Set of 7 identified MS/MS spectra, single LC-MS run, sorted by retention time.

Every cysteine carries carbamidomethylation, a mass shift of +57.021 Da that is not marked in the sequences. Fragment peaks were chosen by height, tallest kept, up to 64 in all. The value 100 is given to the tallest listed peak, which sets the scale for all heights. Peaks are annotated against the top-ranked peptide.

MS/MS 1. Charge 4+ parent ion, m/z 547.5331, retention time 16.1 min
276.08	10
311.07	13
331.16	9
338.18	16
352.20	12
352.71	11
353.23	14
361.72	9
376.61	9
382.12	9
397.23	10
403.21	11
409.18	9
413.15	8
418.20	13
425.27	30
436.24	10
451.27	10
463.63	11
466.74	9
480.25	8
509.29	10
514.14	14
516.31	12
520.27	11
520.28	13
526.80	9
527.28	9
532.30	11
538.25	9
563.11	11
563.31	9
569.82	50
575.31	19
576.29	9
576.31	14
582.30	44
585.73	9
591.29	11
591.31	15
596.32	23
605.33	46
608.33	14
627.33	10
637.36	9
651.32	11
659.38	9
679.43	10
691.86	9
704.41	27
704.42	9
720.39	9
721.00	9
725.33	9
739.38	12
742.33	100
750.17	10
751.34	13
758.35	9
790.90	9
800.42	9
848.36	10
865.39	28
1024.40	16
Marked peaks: [(425.27, "y7++"), (569.82, "y10++"), (605.33, "y11++"), (520.28, "b4"), (591.31, "b5"), (751.34, "b6"), (865.39, "b7"), (352.20, "y3-NH3"), (704.42, "y6-NH3"), (352.71, "y6-NH3++"), (596.32, "y11-H2O++"), (848.36, "b7-NH3"), (725.33, "b13-NH3++"), (563.31, "a5"), (331.16, "int SDK"), (353.23, "int PVR")]
Proposed peptide: KLDYACNLASSDKPVRPPR, fairly confident
Monoisotopic mass: 2186.1266 Da
Measured neutral mass: 2186.103 Da

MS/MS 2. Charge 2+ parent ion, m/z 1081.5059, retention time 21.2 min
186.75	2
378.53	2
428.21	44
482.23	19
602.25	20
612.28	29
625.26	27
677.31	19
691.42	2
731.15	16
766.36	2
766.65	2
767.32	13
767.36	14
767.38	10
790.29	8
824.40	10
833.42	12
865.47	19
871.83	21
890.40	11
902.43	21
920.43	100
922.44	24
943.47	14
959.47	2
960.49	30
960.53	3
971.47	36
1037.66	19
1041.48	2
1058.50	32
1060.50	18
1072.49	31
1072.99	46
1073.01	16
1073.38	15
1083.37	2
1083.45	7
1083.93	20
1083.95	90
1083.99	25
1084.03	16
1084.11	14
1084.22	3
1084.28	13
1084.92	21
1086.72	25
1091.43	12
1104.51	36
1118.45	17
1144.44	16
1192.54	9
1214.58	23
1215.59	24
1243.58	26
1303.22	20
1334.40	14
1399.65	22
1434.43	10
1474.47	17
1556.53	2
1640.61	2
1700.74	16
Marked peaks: [(428.21, "y4"), (612.28, "y6"), (766.36, "y8"), (920.43, "y10"), (1104.51, "y12"), (824.40, "b8"), (971.47, "b9"), (1058.50, "b10"), (902.43, "y10-H2O"), (1041.48, "b10-NH3"), (767.36, "b16-NH3++"), (943.47, "a9"), (1072.49, "precursor-H2O++"), (1073.01, "precursor-NH3++"), (1072.99, "precursor-H2O++ iso1")]
Proposed peptide: RAPNSSPNFSPSPGPGPSPSPQ, fairly confident
Monoisotopic mass: 2161.0188 Da
Measured neutral mass: 2160.997 Da

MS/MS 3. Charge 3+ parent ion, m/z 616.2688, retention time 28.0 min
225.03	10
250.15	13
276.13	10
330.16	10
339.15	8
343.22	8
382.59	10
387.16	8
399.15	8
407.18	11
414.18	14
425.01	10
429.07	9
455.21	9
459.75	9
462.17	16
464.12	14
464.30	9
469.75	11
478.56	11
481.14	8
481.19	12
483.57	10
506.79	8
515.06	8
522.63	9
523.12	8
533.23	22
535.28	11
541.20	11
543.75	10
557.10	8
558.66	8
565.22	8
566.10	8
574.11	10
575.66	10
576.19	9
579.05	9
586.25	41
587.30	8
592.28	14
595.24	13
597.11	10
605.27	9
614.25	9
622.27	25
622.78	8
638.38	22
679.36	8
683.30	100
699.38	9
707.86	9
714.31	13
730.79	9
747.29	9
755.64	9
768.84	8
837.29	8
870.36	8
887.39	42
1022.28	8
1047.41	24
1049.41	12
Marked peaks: [(586.25, "y4"), (683.30, "y5"), (887.39, "y7"), (1047.41, "y8"), (622.27, "y10++"), (533.23, "b4"), (407.18, "y6-NH3++"), (870.36, "y7-NH3"), (387.16, "b3-H2O"), (414.18, "int PVCG")]
Proposed peptide: QEFQAPVCGFPCNHR, fairly confident
Monoisotopic mass: 1845.8039 Da
Measured neutral mass: 1845.785 Da

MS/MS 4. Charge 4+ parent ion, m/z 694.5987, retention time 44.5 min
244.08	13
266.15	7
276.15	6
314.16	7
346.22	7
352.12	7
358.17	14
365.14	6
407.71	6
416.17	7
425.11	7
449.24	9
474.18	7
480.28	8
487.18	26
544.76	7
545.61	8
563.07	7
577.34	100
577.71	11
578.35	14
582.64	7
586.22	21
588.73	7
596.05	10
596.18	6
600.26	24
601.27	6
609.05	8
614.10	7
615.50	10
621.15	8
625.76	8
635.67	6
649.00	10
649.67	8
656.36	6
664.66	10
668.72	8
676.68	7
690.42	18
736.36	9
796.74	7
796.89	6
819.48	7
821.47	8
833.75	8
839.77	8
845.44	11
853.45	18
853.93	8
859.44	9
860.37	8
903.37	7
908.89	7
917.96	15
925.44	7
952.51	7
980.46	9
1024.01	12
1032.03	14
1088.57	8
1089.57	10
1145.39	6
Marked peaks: [(480.28, "y4"), (577.34, "y5"), (690.42, "y6"), (819.48, "y7"), (796.89, "y13++"), (853.45, "y14++"), (1032.03, "y17++"), (1088.57, "y18++"), (487.18, "b4"), (600.26, "b5"), (925.44, "b8-NH3"), (358.17, "int TQQ")]
Proposed peptide: DQQDIITQQLNRPENYELPPVHK, fairly confident
Monoisotopic mass: 2774.3988 Da
Measured neutral mass: 2774.366 Da

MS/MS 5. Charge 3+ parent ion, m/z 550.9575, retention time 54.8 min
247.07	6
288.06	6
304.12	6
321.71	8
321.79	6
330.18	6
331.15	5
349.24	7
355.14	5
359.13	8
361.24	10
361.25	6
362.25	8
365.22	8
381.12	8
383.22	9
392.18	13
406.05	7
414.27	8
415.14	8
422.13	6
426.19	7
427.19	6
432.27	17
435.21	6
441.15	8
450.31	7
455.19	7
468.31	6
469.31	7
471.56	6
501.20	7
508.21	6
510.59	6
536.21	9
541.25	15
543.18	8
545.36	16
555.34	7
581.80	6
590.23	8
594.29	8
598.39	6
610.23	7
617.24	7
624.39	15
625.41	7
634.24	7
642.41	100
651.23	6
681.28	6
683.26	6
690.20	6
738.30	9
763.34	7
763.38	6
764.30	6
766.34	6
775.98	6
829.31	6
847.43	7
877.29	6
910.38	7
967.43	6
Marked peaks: [(361.25, "y3"), (432.27, "y4"), (545.36, "y5"), (642.41, "y6"), (321.71, "y6++"), (392.18, "b3"), (681.28, "b6"), (910.38, "b8"), (414.27, "y4-H2O"), (624.39, "y6-H2O"), (362.25, "y7-H2O++"), (383.22, "int PLAT")]
Proposed peptide: YLDMGTTQVPLATLK, fairly confident
Monoisotopic mass: 1649.8698 Da
Measured neutral mass: 1649.851 Da

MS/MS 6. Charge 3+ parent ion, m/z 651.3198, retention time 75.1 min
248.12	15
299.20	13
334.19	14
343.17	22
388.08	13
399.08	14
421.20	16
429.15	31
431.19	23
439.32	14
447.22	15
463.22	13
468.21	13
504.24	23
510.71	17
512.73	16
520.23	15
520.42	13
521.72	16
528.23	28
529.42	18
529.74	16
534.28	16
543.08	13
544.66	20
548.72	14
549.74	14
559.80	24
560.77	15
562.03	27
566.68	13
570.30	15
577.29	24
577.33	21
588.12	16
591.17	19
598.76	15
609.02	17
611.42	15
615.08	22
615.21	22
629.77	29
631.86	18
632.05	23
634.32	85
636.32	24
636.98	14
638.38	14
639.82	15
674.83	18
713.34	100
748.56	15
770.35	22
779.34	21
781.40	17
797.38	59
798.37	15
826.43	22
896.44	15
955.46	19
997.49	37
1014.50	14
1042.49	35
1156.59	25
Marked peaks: [(577.29, "y5"), (634.32, "y6"), (797.38, "y7"), (997.49, "y9"), (713.34, "b7"), (826.43, "b8"), (955.46, "b9"), (1042.49, "b10"), (447.22, "y8-NH3++"), (468.21, "b5-NH3"), (1014.50, "a10"), (421.20, "int SIYG"), (429.15, "int SPDE"), (431.19, "int GLME")]
Proposed peptide: GKSPDEVLESIYGLMEGK, fairly confident
Monoisotopic mass: 1950.9608 Da
Measured neutral mass: 1950.938 Da

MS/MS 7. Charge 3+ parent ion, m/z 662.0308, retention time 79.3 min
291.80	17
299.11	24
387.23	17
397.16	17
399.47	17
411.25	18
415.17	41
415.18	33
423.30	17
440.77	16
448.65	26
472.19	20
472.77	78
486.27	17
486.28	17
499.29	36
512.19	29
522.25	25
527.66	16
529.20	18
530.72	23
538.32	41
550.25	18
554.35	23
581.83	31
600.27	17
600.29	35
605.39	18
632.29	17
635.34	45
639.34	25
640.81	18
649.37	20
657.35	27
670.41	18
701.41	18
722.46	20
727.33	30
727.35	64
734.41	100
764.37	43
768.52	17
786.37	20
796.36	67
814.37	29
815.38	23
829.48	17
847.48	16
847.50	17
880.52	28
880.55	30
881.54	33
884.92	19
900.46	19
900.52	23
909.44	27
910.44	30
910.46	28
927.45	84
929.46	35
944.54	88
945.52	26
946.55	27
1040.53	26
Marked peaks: [(522.25, "y4"), (635.34, "y5"), (734.41, "y6"), (847.50, "y7"), (944.54, "y8"), (472.77, "y8++"), (415.17, "b3"), (472.19, "b4"), (529.20, "b5"), (727.35, "b7"), (814.37, "b8"), (927.45, "b9"), (1040.53, "b10"), (829.48, "y7-H2O"), (440.77, "y8-CH4SO++"), (670.41, "y12-NH3++"), (397.16, "b3-H2O"), (512.19, "b5-NH3"), (796.36, "b8-H2O"), (909.44, "b9-H2O"), (910.44, "b9-NH3"), (538.32, "int PLVLD")]
Proposed peptide: NHYGGVVSLIPLVLDLM(ox)K, confident
Monoisotopic mass: 1983.0863 Da
Measured neutral mass: 1983.071 Da

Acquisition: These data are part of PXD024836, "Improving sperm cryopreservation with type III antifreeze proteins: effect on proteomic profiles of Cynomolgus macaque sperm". Sample conditions: organism: Macaca fascicularis; material: sperm. The peptides result from digestion with trypsin. The instrument was timsTOF Pro.